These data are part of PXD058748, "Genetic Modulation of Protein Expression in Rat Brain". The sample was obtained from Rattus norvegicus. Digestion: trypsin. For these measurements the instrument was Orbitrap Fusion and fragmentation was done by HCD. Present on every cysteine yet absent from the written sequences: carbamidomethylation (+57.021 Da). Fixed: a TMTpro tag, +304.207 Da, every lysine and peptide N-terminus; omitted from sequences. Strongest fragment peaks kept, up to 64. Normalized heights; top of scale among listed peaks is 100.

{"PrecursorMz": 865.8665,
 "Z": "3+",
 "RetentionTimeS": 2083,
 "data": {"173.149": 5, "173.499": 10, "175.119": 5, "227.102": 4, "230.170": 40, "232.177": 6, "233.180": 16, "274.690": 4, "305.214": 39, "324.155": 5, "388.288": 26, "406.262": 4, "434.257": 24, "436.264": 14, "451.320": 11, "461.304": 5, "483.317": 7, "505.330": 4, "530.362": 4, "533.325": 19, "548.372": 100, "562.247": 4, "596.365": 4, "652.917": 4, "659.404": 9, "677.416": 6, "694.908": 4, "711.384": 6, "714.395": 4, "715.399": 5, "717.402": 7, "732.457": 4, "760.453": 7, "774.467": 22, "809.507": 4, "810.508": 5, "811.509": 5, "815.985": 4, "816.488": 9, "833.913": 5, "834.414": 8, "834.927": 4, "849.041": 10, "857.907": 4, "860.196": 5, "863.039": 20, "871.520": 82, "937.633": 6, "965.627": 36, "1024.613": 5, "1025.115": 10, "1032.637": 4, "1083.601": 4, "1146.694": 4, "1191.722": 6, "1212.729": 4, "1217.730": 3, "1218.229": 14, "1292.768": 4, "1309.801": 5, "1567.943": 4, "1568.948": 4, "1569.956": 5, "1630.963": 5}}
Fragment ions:
y1 +K: 451.320
y2 +P: 548.372
y2^2+: 274.690
y3 +E: 677.416
y4 +P: 774.467
y5 +P: 871.520
y5^2+: 436.264
y9: 1630.963
y9^2+: 815.985
b1 +E: 434.257
b2 +V: 533.325
b3 +K: 965.627
b3^2+: 483.317
b5 +PE: 1191.722
b5^2+: 596.365
b6 +T: 1292.768
b7^2+ +K: 863.039
b10^2+ +PPE: 1024.613
y2-H2O: 530.362
y3-H2O: 659.404
a1: 406.262
a2: 505.330
a3: 937.633
prec-NH3^3+: 860.196
internal PE: 227.102
internal PPE: 324.155
internal KPET: 760.453
tag ion: 305.214
b10^2+ isotope: 1025.115
Possible identities:
1. EVKPETKPPEPK (very high)
PTMs: only the fixed ones | Formula: C94[13C]28H203N19[15N]8O32 | Cleavages seen: 10 of 11 | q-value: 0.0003 | Residues the ladder does not order: P4-E5